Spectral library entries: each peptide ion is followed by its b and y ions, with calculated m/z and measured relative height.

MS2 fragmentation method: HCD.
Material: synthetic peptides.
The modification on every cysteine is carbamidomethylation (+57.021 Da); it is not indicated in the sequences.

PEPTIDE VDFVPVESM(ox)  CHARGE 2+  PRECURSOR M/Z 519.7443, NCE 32
(166.053, 100) <y1>,(215.103, 14) <b2>,(253.085, 25) <y2>,(362.171, 29) <b3>,(382.128, 4) <y3>,(461.239, 2) <b4>,(578.249, 29) <y5>

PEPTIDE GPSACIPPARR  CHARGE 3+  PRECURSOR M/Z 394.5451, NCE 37
(155.081, 41) <b2>,(175.119, 72) <y1>,(242.114, 9) <b3>,(250.159, 25) <y4(2+)>,(298.685, 100) <y5(2+)>,(313.151, 1) <b4>,(331.220, 3) <y2>,(355.227, 11) <y6(2+)>,(402.257, 2) <y3>,(435.242, 16) <y7(2+)>,
(470.761, 16) <y8(2+)>,(499.310, 34) <y4>,(514.277, 36) <y9(2+)>,(596.363, 82) <y5>,(709.447, 3) <y6>,(869.477, 1) <y7>

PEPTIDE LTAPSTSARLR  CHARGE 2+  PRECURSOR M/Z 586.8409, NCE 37
(175.119, 81) <y1>,(215.139, 19) <b2>,(352.214, 7) <y6(2+)>,(444.257, 100) <y8(2+)>,(479.775, 55) <y9(2+)>,(530.299, 22) <y10(2+)>,(790.453, 17) <y7>,(885.479, 9) <b9>,(887.506, 46) <y8>,(958.543, 15) <y9>

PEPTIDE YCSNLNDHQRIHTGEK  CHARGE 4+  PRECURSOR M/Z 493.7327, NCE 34
(147.113, 40) <y1>,(276.155, 5) <y2>,(324.101, 28) <b2>,(333.177, 29) <y3>,(369.200, 11) <y9(3+)>,(407.543, 3) <y10(3+)>,(411.133, 3) <b3>,(420.738, 5) <y7(2+)>,(434.225, 45) <y4>,(445.557, 7) <y11(3+)>,
(483.252, 13) <y12(3+)>,(484.767, 27) <y8(2+)>,(521.266, 17) <y13(3+)>,(550.276, 28) <y14(3+)>,(553.297, 86) <y9(2+)>,(571.283, 21) <y5>,(603.620, 19) <y15(3+)>,(609.273, 4) <b15(3+)>,(610.810, 42) <y10(2+)>,(667.832, 100) <y11(2+)>,
(684.367, 10) <y6>,(724.374, 78) <y12(2+)>,(781.395, 50) <y13(2+)>,(824.911, 33) <y14(2+)>,(840.469, 7) <y7>,(968.527, 9) <y8>,(1105.586, 5) <y9>

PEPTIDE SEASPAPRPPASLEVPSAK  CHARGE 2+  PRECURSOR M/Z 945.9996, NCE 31
(147.113, 6) <y1>,(217.082, 10) <b2>,(218.150, 13) <y2>,(288.119, 10) <b3>,(305.182, 9) <y3>,(375.151, 8) <b4>,(402.235, 100) <y4>,(501.303, 15) <y5>,(543.241, 2) <b6>,(574.788, 3) <b12(2+)>,
(630.346, 2) <y6>,(631.330, 3) <b13(2+)>,(674.883, 3) <y13(2+)>,(695.852, 10) <b14(2+)>,(743.430, 1) <y7>,(745.386, 5) <b15(2+)>,(758.928, 10) <y15(2+)>,(793.912, 2) <b16(2+)>,(796.395, 6) <b8>,(802.444, 4) <y16(2+)>,
(837.428, 2) <b17(2+)>,(837.962, 13) <y17(2+)>,(1095.604, 5) <y11>,(1148.569, 3) <b12>,(1261.654, 4) <b13>,(1348.758, 4) <y13>,(1390.696, 74) <b14>,(1419.795, 1) <y14>,(1489.765, 66) <b15>,(1516.848, 7) <y15>,
(1603.880, 1) <y16>,(1673.849, 3) <b17>,(1744.886, 4) <b18>